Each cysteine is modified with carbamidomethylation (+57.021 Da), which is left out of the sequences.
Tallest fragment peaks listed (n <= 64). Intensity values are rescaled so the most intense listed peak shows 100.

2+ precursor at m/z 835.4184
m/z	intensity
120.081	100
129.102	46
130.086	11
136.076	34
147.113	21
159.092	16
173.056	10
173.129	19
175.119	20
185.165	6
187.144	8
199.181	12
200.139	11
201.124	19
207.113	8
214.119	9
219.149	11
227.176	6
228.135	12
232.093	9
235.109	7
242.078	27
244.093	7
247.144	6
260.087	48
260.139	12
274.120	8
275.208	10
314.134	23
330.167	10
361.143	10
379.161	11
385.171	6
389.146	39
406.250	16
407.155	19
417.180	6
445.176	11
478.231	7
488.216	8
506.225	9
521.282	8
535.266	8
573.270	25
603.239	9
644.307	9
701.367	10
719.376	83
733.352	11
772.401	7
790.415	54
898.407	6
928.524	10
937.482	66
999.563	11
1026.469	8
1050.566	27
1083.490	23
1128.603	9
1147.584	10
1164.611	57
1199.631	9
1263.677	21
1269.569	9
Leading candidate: DGSFVNLFAPTDMKK, high, 99%
Chemical formula: C75H116N18O23S; Theoretical neutral mass: 1668.8181 Da; Error: +2.5 ppm; Neutral mass: 1668.822 Da; Residues whose order the peaks leave open: D1-G2, P10-D12
Fragment annotation:
- Imm-F, 120.08
- y1-H2O, 129.10
- y1-NH3, 130.09
- y1, 147.11
- b2, 173.06
- int(NL-CO), 200.14
- int(SF-CO), 207.11
- int(VN), 214.12
- int(FV-CO), 219.15
- int(NL), 228.14
- a3, 232.09
- int(SF), 235.11
- b3-H2O, 242.08
- int(FV), 247.14
- b3, 260.09
- y2, 275.21
- int(PTD), 314.13
- a4, 379.16
- int(APTD), 385.17
- b4-H2O, 389.15
- y3, 406.25
- b4, 407.16
- int(PTDM), 445.18
- a5, 478.23
- b5-H2O, 488.22
- b5, 506.23
- int(PTDMK), 573.27
- b6-NH3, 603.24
- y6-H2O, 701.37
- y6, 719.38
- b7, 733.35
- y7-H2O, 772.40
- y7, 790.42
- y8, 937.48
- y9, 1050.57
- y10-NH3, 1147.58
- y10, 1164.61
- y11, 1263.68

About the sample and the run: For digestion, trypsin was used. Fragmentation was carried out by HCD, with Q Exactive HF as the instrument.